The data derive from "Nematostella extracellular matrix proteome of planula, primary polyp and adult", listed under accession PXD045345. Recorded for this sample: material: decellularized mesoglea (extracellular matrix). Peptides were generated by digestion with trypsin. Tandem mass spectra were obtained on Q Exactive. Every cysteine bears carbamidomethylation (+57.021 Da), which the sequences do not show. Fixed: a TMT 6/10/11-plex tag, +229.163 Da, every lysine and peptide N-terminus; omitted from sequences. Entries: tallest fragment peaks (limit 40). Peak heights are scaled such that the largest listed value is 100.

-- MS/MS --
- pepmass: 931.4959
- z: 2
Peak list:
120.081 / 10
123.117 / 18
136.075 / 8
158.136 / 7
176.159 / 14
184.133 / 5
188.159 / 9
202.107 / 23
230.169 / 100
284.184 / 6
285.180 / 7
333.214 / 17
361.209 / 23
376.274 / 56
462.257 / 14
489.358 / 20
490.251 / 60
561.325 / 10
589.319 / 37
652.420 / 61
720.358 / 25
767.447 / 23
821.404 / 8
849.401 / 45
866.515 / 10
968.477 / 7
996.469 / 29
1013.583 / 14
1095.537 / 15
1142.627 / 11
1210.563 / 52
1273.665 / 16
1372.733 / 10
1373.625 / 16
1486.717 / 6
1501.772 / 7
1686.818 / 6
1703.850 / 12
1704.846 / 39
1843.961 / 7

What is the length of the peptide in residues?
It contains 11 residues.

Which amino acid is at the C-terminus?
The residue is lysine (K).

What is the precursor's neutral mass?
Computed: 1860.977 Da. Method: (m/z − 1.00728) × 2.

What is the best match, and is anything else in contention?
1. MEVMEFVDYLK - 0.99

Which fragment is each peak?
  120.081 Imm-F
  136.075 Imm-Y
  230.169 cleaved tag
  333.214 a1
  361.209 b1
  376.274 y1
  462.257 a2
  489.358 y2
  490.251 b2
  561.325 a3
  589.319 b3
  652.420 y3
  720.358 b4
  767.447 y4
  821.404 a5
  849.401 b5
  866.515 y5
  968.477 a6
  996.469 b6
  1013.583 y6
  1095.537 b7
  1142.627 y7
  1210.563 b8
  1273.665 y8
  1372.733 y9
  1373.625 b9
  1486.717 b10
  1501.772 y10

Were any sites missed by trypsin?
Zero.

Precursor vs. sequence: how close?
Theoretical m/z 931.4958; mass error +0.1 ppm.